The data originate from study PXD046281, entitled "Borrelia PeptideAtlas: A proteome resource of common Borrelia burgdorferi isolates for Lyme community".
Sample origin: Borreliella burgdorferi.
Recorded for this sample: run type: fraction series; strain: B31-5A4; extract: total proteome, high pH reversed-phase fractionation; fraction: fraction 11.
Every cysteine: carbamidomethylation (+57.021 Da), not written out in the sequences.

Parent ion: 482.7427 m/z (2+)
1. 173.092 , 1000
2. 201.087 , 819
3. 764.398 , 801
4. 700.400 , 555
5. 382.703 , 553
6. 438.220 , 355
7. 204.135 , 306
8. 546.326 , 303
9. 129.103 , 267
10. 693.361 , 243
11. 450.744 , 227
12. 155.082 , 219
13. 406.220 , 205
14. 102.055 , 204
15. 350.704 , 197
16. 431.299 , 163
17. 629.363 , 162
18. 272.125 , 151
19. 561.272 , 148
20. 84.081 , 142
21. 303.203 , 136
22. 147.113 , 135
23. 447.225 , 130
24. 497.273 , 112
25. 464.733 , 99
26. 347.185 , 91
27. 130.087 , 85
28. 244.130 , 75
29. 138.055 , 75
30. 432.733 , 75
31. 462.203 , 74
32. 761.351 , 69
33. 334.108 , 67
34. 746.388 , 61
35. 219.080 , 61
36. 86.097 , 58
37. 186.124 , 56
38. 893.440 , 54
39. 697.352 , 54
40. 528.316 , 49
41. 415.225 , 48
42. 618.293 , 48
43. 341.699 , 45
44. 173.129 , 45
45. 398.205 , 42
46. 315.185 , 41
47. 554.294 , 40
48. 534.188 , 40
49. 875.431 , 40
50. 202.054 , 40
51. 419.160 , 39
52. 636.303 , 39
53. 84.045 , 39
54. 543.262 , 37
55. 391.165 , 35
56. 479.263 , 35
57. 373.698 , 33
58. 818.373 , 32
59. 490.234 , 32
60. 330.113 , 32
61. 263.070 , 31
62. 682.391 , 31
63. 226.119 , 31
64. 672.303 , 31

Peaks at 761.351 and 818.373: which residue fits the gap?
The observed gap, 57.022, agrees with the residue mass of glycine (G), 57.021.

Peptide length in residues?
A total of 9 residues.

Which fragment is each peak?
y1 = 147.113, y2 = 204.135, y3 = 303.203, y4 = 431.299, y5 = 546.326, y6 = 693.361, y6²⁺ = 347.185, y7 = 764.398, y7²⁺ = 382.703, y8 = 893.440, y8²⁺ = 447.225, b2 = 201.087, b3 = 272.125, b4 = 419.160, b5 = 534.188, b7 = 761.351, b8 = 818.373, y1-H2O = 129.103, y1-NH3 = 130.087, y2-H2O = 186.124, y5-H2O = 528.316, y6-CH4SO = 629.363, y6-CH4SO²⁺ = 315.185, y7-CH4SO = 700.400, y7-H2O = 746.388, y7-CH4SO²⁺ = 350.704, y7-H2O²⁺ = 373.698, y8-H2O = 875.431, y8-CH4SO²⁺ = 415.225, y8-H2O²⁺ = 438.220, b7-CH4SO = 697.352, a2 = 173.092, a3 = 244.130, a4 = 391.165, precursor-CH4SO²⁺ = 450.744, internal AM[Oxidation] = 219.080, internal M[Oxidation]D = 263.070, internal AM[Oxidation]D = 334.108, internal AM[Oxidation]DK = 462.203, internal M[Oxidation]DKV = 490.234, immonium E-H2O = 84.045, immonium K-NH3 = 84.081, immonium E = 102.055

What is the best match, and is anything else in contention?
AEAM[Oxidation]DKVGK [very high]

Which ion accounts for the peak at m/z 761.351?
Peak m/z 761.351 -> b7: the first 7 residues (AEAMDKV), charge 1+.

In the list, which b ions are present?
b2, b3, b4, b5, b7 and b8.

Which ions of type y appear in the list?
y1, y2, y3, y4, y5, y6, y7 and y8.

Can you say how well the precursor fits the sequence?
The calculated value is m/z 482.7420, and the resulting error is +1.4 ppm.